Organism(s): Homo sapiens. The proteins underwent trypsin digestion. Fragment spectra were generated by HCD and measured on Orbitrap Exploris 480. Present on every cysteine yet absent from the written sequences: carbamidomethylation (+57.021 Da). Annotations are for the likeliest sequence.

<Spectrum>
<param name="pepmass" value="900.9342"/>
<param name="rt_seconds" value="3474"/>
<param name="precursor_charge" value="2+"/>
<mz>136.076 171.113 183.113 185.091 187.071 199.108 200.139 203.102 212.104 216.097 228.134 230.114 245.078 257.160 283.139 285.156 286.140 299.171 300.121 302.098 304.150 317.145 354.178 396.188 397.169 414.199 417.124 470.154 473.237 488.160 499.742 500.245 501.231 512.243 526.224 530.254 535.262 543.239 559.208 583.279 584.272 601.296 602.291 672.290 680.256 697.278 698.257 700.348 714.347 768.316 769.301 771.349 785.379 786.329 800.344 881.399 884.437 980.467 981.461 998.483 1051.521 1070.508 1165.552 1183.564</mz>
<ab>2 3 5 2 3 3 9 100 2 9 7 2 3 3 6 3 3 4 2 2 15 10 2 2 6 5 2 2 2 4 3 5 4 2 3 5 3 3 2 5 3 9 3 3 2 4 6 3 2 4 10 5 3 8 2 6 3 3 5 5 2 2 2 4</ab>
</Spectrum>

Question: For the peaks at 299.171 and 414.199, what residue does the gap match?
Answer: Between the peaks lies a gap of 115.028, matching aspartate (D), for which the residue mass is 115.027.

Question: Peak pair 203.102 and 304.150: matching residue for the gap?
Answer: Here the gap is 101.048, a match for threonine (T) with its residue mass of 101.048.

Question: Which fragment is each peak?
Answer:
203.102,y2
304.150,y3
228.134,b2
299.171,b3
414.199,b4
543.239,b5
786.329,b8
998.483,b10
1183.564,b13
185.091,y2-H2O
286.140,y3-H2O
501.231,y5-H2O
714.347,y8-H2O
785.379,y9-H2O
884.437,y10-H2O
396.188,b4-H2O
397.169,b4-NH3
697.278,b7-H2O
698.257,b7-NH3
768.316,b8-H2O
769.301,b8-NH3
881.399,b9-H2O
980.467,b10-H2O
981.461,b10-NH3
1165.552,b13-H2O
200.139,a2
171.113,int VA
187.071,int AD
199.108,int TP
212.104,int QT-H2O
216.097,int SQ
230.114,int QT
245.078,int DE
285.156,int VAGG
302.098,int DEG
317.145,int SQT
417.124,int DEGD

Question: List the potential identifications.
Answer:
  QVADEGDALVAGGVSQTPS - 99%

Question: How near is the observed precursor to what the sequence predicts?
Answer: The calculated m/z equals 900.9341; accordingly, the error equals +0.1 ppm.

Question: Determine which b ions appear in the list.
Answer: b2, b3, b4, b5, b8, b10 and b13.